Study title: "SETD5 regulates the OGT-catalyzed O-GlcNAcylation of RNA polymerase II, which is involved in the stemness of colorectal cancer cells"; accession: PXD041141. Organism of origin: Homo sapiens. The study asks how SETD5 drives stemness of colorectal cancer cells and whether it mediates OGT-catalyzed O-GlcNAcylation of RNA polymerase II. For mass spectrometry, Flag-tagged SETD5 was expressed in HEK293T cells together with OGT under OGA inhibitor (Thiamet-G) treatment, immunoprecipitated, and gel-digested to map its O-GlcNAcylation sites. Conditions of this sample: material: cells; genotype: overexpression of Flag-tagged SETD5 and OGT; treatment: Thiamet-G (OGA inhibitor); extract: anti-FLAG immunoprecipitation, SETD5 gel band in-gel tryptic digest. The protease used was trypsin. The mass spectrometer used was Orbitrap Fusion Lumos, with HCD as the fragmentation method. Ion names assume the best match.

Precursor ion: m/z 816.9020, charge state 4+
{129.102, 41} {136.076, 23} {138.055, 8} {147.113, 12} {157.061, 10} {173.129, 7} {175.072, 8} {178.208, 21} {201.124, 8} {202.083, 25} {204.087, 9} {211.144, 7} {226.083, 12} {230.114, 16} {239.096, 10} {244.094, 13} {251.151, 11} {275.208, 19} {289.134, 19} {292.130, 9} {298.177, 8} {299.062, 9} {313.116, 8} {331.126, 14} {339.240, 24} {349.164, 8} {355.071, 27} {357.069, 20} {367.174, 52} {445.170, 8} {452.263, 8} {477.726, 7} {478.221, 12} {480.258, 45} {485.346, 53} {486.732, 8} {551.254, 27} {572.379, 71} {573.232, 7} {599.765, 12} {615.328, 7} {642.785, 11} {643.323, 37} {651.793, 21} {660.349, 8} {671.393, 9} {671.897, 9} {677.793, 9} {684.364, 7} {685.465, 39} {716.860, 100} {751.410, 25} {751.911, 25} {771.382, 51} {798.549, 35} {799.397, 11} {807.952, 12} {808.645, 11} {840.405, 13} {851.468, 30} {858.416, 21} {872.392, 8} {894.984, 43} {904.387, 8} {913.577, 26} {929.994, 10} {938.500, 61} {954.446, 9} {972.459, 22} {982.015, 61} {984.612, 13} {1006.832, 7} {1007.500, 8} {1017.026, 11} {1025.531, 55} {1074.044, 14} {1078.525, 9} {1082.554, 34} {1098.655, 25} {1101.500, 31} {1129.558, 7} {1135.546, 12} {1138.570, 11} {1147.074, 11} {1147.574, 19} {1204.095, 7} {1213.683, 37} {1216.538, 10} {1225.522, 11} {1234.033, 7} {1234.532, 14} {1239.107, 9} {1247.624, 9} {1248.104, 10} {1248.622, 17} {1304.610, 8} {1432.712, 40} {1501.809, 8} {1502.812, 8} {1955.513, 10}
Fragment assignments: 147.113 y1, 275.208 y2, 485.346 y4, 572.379 y5, 685.465 y6, 798.549 y7, 913.577 y8, 984.612 y9, 1098.655 y10, 1213.683 y11, 671.393 y12++, 1501.809 y13, 751.410 y13++, 807.952 y14++, 851.468 y15++, 894.984 y16++, 938.500 y17++, 982.015 y18++, 1025.531 y19++, 1082.554 y20++, 1147.074 y21++, 1204.095 y22++, 1247.624 y23++, 230.114 b2, 367.174 b3, 480.258 b4, 643.323 b5, 771.382 b6, 858.416 b7, 972.459 b8, 486.732 b8++, 1101.500 b9, 551.254 b9++, 651.793 b11++, 1234.033 b22++, 129.102 y1-H2O, 929.994 y17-NH3++, 1017.026 y19-NH3++, 1074.044 y20-NH3++, 1138.570 y21-NH3++, 1239.107 y23-NH3++, 349.164 b3-H2O, 840.405 b7-H2O, 954.446 b8-H2O, 477.726 b8-H2O++, 478.221 b8-NH3++, 599.765 b10-NH3++, 642.785 b11-H2O++, 1225.522 b22-NH3++, 452.263 a4, 615.328 a5, 157.061 internal-SS-H2O, 173.129 internal-SI-CO, 175.072 internal-SS, 201.124 internal-SI, 202.083 internal-SN, 211.144 internal-PL, 226.083 internal-NE-H2O, 244.094 internal-NE, 251.151 internal-HL, 289.134 internal-C[Carbamidomethyl]K, 292.130 internal-YQ, 298.177 internal-LSP, 313.116 internal-SNE-H2O, 331.126 internal-SNE, 339.240 internal-PLK, 445.170 internal-SNEN, 136.076 imm. Y, 671.897 y12++ isotope, 751.911 y13++ isotope, 1147.574 y21++ isotope, 1234.532 b22++ isotope, 1502.812 y13 isotope
Plausible peptides:
  TQHLYQSNENSSSSSIC[Carbamidomethyl]KDNADLLSPLKK | secure
Molecular formula: C136H222N40O51S | Error: +1.9 ppm | Bonds covered: 26 of 28 | Protein match: Histone-lysine N-methyltransferase SETD5 (SETD5, Q9C0A6) | Protein positions: 805-833 | Species: Homo sapiens | Observed mass: 3263.579 Da | Order taken from the database: T1-Q2, P26-L27